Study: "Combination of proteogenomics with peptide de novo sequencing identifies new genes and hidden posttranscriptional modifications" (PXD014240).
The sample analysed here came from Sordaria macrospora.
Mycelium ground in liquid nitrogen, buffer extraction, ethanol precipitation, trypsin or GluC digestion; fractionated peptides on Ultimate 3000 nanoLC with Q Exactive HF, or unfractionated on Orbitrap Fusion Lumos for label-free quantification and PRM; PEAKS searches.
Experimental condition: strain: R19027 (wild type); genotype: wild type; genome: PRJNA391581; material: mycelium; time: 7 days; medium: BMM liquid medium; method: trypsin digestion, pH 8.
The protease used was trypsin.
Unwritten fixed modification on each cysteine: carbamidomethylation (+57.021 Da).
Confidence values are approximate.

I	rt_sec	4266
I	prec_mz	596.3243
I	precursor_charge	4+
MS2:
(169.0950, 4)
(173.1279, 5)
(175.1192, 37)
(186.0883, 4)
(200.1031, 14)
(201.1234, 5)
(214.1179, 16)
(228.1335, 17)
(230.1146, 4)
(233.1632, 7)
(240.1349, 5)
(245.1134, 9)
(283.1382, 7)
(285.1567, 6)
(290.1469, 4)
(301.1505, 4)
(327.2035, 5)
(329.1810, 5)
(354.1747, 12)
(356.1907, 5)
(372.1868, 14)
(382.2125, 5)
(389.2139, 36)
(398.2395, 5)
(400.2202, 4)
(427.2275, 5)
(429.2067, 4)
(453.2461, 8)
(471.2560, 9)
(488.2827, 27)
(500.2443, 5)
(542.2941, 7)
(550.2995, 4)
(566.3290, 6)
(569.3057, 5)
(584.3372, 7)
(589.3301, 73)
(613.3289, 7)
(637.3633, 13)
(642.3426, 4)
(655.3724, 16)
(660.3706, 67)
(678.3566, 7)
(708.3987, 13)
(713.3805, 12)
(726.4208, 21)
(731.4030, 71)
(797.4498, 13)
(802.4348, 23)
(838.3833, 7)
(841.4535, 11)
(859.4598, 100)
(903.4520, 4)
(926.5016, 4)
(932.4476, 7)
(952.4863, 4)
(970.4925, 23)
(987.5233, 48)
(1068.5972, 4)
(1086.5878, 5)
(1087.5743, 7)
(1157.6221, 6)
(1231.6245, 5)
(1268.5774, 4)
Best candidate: EKAAALAAAQSAAAAVQGAAATVVDR
Confidence in the match: 0.99
Mods: none
Error: +0.8 ppm
Cleavages seen: 20 of 25
Protein match: tRNA-binding domain-containing protein (SMACR_01042, A0A8S8ZTN3)
Residues: 134-159
Observed mass: 2381.268 Da
Order taken from the database: E1-A3, Q10-A12
Peak annotations:
TV-CO internal	173.1279
y1+	175.1192
QG internal	186.0883
AQ internal	200.1031
TV internal	201.1234
AAA internal	214.1179
VQ internal	228.1335
SAA internal	230.1146
b2-H2O+	240.1349
VQG internal	285.1567
y2+	290.1469
SAAA internal	301.1505
AAAL internal	327.2035
b3+	329.1810
AVQG internal	356.1907
y3-NH3+	372.1868
b4-H2O+	382.2125
y3+	389.2139
b4+	400.2202
b5-H2O+	453.2461
b5+	471.2560
y4+	488.2827
b12++	542.2941
b6-H2O+	566.3290
b13-NH3++	569.3057
b6+	584.3372
y5+	589.3301
b14++	613.3289
b7-H2O+	637.3633
b7+	655.3724
y6+	660.3706
b8-H2O+	708.3987
b8+	726.4208
y7+	731.4030
b9+	797.4498
y8+	802.4348
y9-H2O+	841.4535
y9+	859.4598
y10-NH3+	970.4925
y10+	987.5233
y11+	1086.5878
y12+	1157.6221